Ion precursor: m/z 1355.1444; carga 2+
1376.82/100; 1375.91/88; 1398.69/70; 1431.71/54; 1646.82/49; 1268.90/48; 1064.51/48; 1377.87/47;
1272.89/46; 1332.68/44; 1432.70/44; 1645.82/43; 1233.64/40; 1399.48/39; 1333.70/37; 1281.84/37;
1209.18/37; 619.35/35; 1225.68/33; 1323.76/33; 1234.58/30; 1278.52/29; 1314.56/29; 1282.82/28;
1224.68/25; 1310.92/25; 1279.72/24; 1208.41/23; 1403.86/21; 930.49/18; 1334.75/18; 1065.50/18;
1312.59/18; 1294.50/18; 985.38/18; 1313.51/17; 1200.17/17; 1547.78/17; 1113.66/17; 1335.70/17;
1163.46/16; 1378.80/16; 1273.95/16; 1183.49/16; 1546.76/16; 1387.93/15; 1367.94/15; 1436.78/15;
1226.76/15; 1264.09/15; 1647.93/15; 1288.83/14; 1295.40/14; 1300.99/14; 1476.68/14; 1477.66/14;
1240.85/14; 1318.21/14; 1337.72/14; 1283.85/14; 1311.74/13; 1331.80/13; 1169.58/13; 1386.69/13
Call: M(+15.99)ISRTPEVTCVVVDVSQDDPEVQF - fairly high
Calculated monoisotopic mass: 2708.2673 Da; Order taken from the database: I2-V8, T9-V11, S16-D19, P20-F24
Peak annotations:
619.35	y_5
930.49	b_8
1064.51	y_9
1065.50	y_9 M+1
1163.46	y_10
1233.64	b_11
1234.58	b_11 M+1
1278.52	y_11
1279.72	y_11 M+1
1281.84	y_23^2
1332.68	b_12
1333.70	b_12 M+1
1431.71	b_13
1432.70	b_13 M+1
1476.68	y_13
1477.66	y_13 M+1
1546.76	b_14
1547.78	b_14 M+1
1645.82	b_15
1646.82	b_15 M+1

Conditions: Sample origin: Homo sapiens. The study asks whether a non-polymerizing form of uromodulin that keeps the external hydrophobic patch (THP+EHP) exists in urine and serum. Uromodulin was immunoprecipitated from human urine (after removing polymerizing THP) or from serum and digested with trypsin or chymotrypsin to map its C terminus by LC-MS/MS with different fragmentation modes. The sample: method: Orbitrap Fusion Lumos, chymotrypsin digest, CID. Peptides were generated by digestion with chymotrypsin. Fragmented using CID. Fragment tolerance: 0.5 m/z.